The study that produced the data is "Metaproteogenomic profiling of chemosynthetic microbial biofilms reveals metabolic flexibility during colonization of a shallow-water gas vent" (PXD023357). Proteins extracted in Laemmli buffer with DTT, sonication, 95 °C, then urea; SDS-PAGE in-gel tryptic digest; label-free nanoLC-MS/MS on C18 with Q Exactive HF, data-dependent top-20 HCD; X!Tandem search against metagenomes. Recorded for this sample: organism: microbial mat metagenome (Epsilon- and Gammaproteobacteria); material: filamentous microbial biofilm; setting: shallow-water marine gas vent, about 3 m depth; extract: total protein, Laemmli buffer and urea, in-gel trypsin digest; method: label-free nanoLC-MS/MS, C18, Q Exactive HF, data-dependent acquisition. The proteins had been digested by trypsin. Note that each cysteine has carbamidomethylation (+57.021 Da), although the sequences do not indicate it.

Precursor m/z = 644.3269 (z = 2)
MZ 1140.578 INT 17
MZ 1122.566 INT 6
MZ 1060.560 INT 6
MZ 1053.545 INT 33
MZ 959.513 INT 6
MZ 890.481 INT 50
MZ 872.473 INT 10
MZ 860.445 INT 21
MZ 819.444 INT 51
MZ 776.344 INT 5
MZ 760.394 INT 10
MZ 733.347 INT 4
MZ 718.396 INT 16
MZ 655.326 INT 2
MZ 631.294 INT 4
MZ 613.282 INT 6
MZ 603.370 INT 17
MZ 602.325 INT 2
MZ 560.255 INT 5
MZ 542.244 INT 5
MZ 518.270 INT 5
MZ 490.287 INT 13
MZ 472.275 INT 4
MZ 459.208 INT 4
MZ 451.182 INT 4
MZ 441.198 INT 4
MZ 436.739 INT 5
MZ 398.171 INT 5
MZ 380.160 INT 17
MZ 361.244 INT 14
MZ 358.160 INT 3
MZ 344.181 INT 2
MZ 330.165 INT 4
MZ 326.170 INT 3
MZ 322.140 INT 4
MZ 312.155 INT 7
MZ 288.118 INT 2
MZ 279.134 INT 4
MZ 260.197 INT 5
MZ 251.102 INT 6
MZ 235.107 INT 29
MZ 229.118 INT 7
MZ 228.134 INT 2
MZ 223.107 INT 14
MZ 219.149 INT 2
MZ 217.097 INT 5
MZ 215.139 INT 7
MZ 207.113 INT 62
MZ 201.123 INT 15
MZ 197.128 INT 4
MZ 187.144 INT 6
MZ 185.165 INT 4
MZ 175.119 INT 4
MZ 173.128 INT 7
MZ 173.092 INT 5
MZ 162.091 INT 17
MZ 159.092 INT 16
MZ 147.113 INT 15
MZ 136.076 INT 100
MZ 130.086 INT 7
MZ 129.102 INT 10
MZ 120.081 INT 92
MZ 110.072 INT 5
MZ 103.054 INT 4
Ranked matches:
  FSYATDLETIK	toss-up
  FSYATDIETIK	toss-up
These differ only by I and L, which have the same mass.
Neutral mass: 1286.639 Da
Interpreted peaks for the leading candidate: F immonium 120.081; y1-H2O+ 129.102; y1-NH3+ 130.086; Y immonium 136.076; y1+ 147.113; AT internal 173.092; TI-CO internal 187.144; TI-H2O internal 197.128; DL-CO internal 201.123; a2+ 207.113; TI internal 215.139; b2-H2O+ 217.097; SY-CO internal 223.107; DL internal 229.118; b2+ 235.107; SY internal 251.102; y2+ 260.197; ATD internal 288.118; TDL-H2O internal 312.155; SYA internal 322.140; LET-H2O internal 326.170; TDL internal 330.165; LET internal 344.181; DLE internal 358.160; y3+ 361.244; b3-H2O+ 380.160; b3+ 398.171; y8-H2O++ 436.739; YATD internal 451.182; TDLE internal 459.208; y4-H2O+ 472.275; y4+ 490.287; y9-H2O++ 518.270; y5+ 603.370; y6+ 718.396; y7+ 819.444; y8-H2O+ 872.473; y8+ 890.481; y9+ 1053.545; y10-H2O+ 1122.566; y10+ 1140.578